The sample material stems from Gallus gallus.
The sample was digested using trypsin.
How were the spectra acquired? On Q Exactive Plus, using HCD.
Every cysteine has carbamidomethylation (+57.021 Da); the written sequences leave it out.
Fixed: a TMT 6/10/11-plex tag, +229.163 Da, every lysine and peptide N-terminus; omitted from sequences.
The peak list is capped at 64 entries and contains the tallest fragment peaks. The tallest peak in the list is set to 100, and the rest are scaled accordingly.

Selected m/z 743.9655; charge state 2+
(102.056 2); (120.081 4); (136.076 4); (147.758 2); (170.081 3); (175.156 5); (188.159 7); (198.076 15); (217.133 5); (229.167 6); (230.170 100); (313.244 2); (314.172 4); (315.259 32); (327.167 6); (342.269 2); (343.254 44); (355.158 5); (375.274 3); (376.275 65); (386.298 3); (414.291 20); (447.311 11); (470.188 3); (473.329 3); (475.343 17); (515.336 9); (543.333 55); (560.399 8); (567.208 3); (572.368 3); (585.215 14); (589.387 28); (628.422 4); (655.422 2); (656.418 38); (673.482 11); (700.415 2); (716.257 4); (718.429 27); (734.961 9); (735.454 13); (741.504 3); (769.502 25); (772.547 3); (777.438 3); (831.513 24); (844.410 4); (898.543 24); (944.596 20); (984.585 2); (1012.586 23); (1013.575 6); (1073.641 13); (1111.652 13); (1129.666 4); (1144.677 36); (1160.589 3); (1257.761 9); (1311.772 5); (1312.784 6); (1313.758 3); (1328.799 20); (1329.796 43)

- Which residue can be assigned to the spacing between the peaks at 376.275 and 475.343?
  The separation is 99.068, consistent with valine (V) at residue mass 99.068.

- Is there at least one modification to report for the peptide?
  No, none to report.

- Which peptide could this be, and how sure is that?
  IAELLENVK (99%)

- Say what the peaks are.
  102.06 is immonium E | 230.17 is whole tag | 314.17 is int(AEL) | 315.26 is a1 | 343.25 is b1 | 376.28 is y1 | 386.30 is a2 | 414.29 is b2 | 475.34 is y2 | 515.34 is a3 | 543.33 is b3 | 589.39 is y3 | 628.42 is a4 | 656.42 is b4 | 700.42 is y4-H2O | 718.43 is y4 | 734.96 is parent-H2O^2 | 735.45 is parent-NH3^2 | 741.50 is a5 | 769.50 is b5 | 831.51 is y5 | 898.54 is b6 | 944.60 is y6 | 984.59 is a7 | 1012.59 is b7 | 1073.64 is y7 | 1111.65 is b8 | 1144.68 is y8

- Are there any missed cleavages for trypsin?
  Zero missed sites.

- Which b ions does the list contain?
  b1, b2, b3, b4, b5, b6, b7 and b8.